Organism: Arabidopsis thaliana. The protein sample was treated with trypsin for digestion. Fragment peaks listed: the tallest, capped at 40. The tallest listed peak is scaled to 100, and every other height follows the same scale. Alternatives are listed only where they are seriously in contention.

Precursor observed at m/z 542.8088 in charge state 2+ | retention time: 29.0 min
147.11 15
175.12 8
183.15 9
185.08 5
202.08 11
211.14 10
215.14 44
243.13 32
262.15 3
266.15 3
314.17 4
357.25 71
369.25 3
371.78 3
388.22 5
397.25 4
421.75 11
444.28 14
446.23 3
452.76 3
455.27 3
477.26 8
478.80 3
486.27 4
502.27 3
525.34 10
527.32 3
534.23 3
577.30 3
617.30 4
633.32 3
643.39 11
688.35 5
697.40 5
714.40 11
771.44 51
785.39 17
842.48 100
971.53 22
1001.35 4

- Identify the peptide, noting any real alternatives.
  LEAGAVRPGSK (99%)

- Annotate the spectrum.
  * 147.11 = y1
* 215.14 = a2
* 243.13 = b2
* 314.17 = b3
* 388.22 = y4
* 421.75 = y9++
* 477.26 = y10-H2O++
* 486.27 = y10++
* 643.39 = y6
* 697.40 = b7
* 771.44 = y8
* 842.48 = y9
* 971.53 = y10

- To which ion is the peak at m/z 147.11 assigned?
  The signal at m/z 147.11 corresponds to y1, namely the last residue (K), charge 1+.